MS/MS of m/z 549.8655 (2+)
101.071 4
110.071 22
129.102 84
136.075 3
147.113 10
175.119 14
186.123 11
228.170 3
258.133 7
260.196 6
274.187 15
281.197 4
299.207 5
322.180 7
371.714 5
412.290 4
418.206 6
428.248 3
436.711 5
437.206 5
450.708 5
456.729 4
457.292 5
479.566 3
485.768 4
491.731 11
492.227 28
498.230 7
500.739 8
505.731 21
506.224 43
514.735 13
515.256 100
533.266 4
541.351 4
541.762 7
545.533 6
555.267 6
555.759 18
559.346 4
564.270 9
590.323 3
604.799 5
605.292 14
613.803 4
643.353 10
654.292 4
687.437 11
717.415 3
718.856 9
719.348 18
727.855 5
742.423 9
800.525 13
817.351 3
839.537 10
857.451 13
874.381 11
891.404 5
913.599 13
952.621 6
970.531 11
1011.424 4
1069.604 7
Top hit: GKLLKDAIIK, probability 90%
Precursor mass error: -0.7 ppm
Intensity explained: 26%
Cleavages seen: 6 of 9
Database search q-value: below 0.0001
Protein: Thioredoxin domain-containing protein (Amuc_1635, B2UM11)
Protein positions: 193-202
Organism: Akkermansia muciniphila
Neutral mass: 1097.716 Da
Order not shown by the fragments: G1-K2, D6-I8
Ions assigned: 129.102 [y1-H2O] | 800.525 [y7] | 913.599 [y8] | 186.123 [b2] | 687.437 [y6] | 839.537 [b8] | 147.113 [y1] | 952.621 [b9] | 260.196 [y2] | 299.207 [b3] | 541.351 [prec-NH3++] | 281.197 [b3-H2O] | 559.346 [y5] | 412.290 [b4]
Likely also present: QSGGRGQYGHVVIDVKPNER [z=4] - 175.119 [y1] | 418.206 [y3] | 515.256 [y4] | 643.353 [y5] | 742.423 [y6] | 857.451 [y7] | 891.404 [b9] | 970.531 [y8] | 1069.604 [y9]

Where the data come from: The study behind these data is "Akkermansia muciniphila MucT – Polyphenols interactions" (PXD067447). The analysed material came from Akkermansia muciniphila ATCC BAA-835. Proteolytic enzyme: trypsin. Instrument: Orbitrap Exploris 480; fragmentation: HCD.